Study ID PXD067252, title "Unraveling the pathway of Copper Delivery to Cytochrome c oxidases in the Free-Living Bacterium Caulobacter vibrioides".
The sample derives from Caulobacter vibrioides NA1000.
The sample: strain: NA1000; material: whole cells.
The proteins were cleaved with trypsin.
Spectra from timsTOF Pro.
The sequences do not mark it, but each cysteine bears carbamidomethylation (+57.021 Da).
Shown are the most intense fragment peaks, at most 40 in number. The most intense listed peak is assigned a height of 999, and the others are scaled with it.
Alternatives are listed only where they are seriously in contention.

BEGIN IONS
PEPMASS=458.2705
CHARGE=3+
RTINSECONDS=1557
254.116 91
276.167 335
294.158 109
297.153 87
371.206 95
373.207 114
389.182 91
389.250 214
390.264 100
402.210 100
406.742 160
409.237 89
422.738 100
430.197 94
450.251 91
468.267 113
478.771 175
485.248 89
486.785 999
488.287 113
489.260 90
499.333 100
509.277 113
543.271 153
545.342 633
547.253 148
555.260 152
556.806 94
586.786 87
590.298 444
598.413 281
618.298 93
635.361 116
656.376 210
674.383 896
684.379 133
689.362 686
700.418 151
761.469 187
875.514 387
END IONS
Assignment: ILSSPNYVRPVK, strong, 90%
Modified residues: none
Molecular formula: C63H105N17O17
Mass error: +1.6 ppm
Explained intensity: 23%
Cleavages seen: 5 of 11
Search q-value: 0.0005
From protein: Cytochrome P450 family protein (CCNA_03092, A0A0H3CCC4)
Location: 75-86
Protein's organism: Caulobacter vibrioides
Observed mass: 1371.790 Da
Annotation: y8++ 486.785, y4+ 499.333, y5+ 598.413, y6+ 761.469, y7+ 875.514